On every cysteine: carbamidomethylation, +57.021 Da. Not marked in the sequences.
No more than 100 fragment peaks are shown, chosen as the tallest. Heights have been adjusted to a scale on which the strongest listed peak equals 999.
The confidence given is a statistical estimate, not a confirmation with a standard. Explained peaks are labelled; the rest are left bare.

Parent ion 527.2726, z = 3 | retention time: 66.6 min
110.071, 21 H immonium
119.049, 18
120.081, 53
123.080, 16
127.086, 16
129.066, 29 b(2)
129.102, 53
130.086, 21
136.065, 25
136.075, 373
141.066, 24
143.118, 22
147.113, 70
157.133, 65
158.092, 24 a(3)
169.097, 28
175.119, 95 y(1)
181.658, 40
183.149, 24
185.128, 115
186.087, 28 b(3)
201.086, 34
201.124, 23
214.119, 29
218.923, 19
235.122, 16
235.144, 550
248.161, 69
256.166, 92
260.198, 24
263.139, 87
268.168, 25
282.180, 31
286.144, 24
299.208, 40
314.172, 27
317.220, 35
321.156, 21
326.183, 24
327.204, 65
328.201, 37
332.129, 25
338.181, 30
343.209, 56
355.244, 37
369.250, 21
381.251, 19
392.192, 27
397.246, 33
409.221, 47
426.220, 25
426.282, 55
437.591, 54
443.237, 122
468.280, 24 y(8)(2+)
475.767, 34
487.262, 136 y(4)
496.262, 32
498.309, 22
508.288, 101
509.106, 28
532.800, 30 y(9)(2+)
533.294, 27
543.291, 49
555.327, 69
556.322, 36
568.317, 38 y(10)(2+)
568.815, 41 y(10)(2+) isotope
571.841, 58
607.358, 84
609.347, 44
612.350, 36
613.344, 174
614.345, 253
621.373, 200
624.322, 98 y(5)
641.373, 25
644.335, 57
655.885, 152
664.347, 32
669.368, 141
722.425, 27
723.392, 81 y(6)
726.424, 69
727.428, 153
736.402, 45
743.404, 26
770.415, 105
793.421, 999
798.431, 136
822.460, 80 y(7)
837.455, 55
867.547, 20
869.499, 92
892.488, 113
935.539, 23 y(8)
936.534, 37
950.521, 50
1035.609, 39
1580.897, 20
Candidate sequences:
* GAGGAMAELVVHPQSR (strong, 90%)
PTMs: none
Calculated mass: 1578.7937 Da
Error: +1.5 ppm
Explained intensity: 10%
Bond coverage: 10 of 15
From protein: Mycothiol acetyltransferase (mshD, P9WJM7)
Residues: 72-87
Measured neutral mass: 1578.796 Da
Residues the ladder does not order: G1-A2, G4-M6, P13-S15
Likely interfering peptide: LAAAIGLPGNR/2 at m/z 526.82, with 185.128 is b(2); 256.166 is b(3); 327.204 is b(4); 443.237 is y(4); 556.322 is y(5); 613.344 is y(6); 726.424 is y(7)

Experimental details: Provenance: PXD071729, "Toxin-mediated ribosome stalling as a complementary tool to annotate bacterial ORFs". Organism(s): Mycobacterium tuberculosis H37Rv. The digest was prepared with trypsin. Run on Orbitrap Eclipse.